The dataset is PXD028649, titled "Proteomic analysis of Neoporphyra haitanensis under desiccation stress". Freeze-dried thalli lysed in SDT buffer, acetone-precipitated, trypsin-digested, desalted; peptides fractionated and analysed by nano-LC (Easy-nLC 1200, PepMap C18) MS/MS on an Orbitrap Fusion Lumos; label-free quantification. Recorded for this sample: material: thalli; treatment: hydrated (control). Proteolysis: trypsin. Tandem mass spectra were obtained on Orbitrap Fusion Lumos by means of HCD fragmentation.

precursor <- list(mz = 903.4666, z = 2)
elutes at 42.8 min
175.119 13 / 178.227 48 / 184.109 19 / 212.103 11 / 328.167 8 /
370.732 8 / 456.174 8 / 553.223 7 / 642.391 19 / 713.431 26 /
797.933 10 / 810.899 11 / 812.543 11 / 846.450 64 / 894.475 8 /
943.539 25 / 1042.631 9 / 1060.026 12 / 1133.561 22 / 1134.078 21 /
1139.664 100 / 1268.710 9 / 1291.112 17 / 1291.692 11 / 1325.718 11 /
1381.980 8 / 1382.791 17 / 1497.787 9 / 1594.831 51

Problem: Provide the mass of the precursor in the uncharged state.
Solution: 1804.919 Da, from (m/z − 1.00728) × 2.

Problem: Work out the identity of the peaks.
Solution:
1139.664 → y11
846.450 → y17²⁺
1594.831 → y16
713.431 → y7
943.539 → y9
184.109 → a2
642.391 → y6
175.119 → y1
1325.718 → y13
212.103 → b2
1268.710 → y12
1497.787 → y15
328.167 → internal-PVM
894.475 → precursor-H2O²⁺
456.174 → internal-PDGGE
553.223 → internal-PPDGGE

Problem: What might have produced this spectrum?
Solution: NPPDGGEPVMVAPLVSAR (99%)

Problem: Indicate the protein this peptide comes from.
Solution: Uncharacterized protein (I4F81_002885, A0ACC3BQM9, Pyropia yezoensis), residues 988 to 1005.

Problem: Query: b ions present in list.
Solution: b2.